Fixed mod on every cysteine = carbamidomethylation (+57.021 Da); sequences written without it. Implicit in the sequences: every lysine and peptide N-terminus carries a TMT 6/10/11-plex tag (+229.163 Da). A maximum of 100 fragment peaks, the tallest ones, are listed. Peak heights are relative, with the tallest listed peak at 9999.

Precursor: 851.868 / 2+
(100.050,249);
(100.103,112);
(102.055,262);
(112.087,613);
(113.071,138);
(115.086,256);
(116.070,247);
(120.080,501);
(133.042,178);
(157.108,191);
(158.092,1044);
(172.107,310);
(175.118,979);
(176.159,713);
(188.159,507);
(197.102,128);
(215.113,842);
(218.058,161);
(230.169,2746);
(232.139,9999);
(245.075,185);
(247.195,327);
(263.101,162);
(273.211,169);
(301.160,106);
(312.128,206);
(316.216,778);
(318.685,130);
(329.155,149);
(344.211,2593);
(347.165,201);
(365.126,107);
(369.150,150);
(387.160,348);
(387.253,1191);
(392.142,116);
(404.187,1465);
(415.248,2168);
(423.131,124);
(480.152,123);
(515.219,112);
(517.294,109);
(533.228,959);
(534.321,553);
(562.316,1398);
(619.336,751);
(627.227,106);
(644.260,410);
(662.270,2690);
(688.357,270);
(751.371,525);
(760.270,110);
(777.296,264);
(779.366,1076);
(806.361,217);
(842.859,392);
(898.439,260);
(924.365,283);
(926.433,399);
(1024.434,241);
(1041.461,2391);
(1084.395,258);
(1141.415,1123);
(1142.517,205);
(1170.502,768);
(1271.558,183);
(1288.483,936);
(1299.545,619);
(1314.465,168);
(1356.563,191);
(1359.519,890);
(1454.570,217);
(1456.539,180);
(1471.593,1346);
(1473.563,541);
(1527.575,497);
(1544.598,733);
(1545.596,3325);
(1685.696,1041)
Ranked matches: {"NAFGCFDEEGDGR": "secure"}
Modified residues: only the fixed ones
Elemental formula: C68[13C]4H104N19[15N]O26S
Matched intensity: 81%
Backbone bonds with an ion: 12 of 12
Precursor neutral mass: 1701.721 Da
Residues whose order the peaks leave open: none
Annotated peaks: 102.06 (imm. E), 112.09 (imm. R-NH3), 120.08 (imm. F), 133.04 (imm. C(cam)), 157.11 (y1-H2O), 158.09 (y1-NH3), 175.12 (y1), 215.11 (y2-NH3), 218.06 (int. GC), 230.17 (whole tag), 232.14 (y2), 245.08 (int. DE), 263.10 (int. FD), 316.22 (a1), 329.16 (y3-H2O), 344.21 (b1), 347.17 (y3), 365.13 (int. FGC), 387.16 (y4-NH3), 387.25 (a2), 392.14 (int. FDE), 404.19 (y4), 415.25 (b2), 423.13 (int. CFD), 480.15 (int. GCFD), 515.22 (y5-H2O), 533.23 (y5), 534.32 (a3), 562.32 (b3), 619.34 (b4), 644.26 (y6-H2O), 662.27 (y6), 751.37 (a5), 760.27 (y7-NH3), 777.30 (y7), 779.37 (b5), 842.86 (precursor-H2O^2), 898.44 (a6), 924.37 (y8), 926.43 (b6), 1024.43 (b7-NH3), 1041.46 (b7), 1084.40 (y9), 1141.42 (y10), 1170.50 (b8), 1271.56 (a9), 1288.48 (y11), 1299.55 (b9), 1356.56 (b10), 1359.52 (y12), 1454.57 (b11-NH3), 1471.59 (b11)

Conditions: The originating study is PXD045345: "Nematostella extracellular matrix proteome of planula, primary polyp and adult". Biological source: Nematostella vectensis. Digestion: trypsin. Instrument = Q Exactive.